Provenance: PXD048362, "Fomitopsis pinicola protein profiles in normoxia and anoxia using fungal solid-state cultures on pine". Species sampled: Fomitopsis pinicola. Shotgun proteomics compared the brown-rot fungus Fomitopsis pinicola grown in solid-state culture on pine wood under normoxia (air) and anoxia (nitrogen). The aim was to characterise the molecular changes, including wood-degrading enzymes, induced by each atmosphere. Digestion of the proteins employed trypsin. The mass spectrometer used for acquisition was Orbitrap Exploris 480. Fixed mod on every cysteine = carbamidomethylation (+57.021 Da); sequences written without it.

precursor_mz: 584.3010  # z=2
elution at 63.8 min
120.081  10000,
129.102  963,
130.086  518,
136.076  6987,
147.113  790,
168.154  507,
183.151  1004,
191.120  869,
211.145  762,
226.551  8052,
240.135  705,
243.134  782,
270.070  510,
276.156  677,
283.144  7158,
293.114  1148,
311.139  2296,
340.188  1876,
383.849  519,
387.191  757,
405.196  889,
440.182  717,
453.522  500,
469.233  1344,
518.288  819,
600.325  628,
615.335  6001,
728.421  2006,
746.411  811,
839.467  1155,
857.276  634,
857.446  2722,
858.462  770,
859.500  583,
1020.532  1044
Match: FYELPLEEK
How sure: 0.99
Modifications: none; Chemical formula: C56H82N10O17; Calculated mass: 1166.5859 Da; Stretches of unproven order: none
What each peak is: F immonium at 120.081; a2 at 283.144; Y immonium at 136.076; y5 at 615.335; b2 at 311.139; y6 at 728.421; ELP internal at 340.188; PLEE internal at 469.233; YE internal at 293.114; y8 at 1020.532; LP-CO internal at 183.151; y1-H2O at 129.102; y3 at 405.196; y4 at 518.288; y1 at 147.113; EL internal at 243.134; LP internal at 211.145; y3-H2O at 387.191; b3 at 440.182; y2 at 276.156; y1-NH3 at 130.086